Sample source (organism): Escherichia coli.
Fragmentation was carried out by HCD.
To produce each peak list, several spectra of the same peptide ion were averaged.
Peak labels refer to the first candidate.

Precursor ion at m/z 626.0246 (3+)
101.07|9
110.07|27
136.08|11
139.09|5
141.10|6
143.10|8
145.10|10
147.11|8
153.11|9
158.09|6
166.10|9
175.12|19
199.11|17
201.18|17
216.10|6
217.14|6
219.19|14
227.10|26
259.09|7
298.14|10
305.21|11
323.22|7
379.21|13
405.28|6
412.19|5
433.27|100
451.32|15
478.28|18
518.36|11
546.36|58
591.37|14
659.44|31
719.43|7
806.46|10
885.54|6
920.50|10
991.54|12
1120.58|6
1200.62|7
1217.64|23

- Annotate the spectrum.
  101.07: immonium Q
158.09: y1-NH3
175.12: y1
199.11: int(PE-CO)
216.10: int(SQ)
227.10: int(PE)
298.14: int(PEA)
305.21: tag ion
379.21: y3
405.28: a1
412.19: int(PEAN)
433.27: b1
478.28: y4
518.36: a2
546.36: b2
591.37: y5
659.44: b3
719.43: y6
806.46: y7
885.54: b5
920.50: y8
991.54: y9
1120.58: y10
1200.62: y11-NH3
1217.64: y11

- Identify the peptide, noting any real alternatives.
  (+304.21)-QILPEANSQIVGFR
Confidence in the match: 0.99
Other possibilities: -

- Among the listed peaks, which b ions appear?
  b1, b2, b3 and b5.

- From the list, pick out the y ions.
  y1, y3, y4, y5, y6, y7, y8, y9, y10 and y11.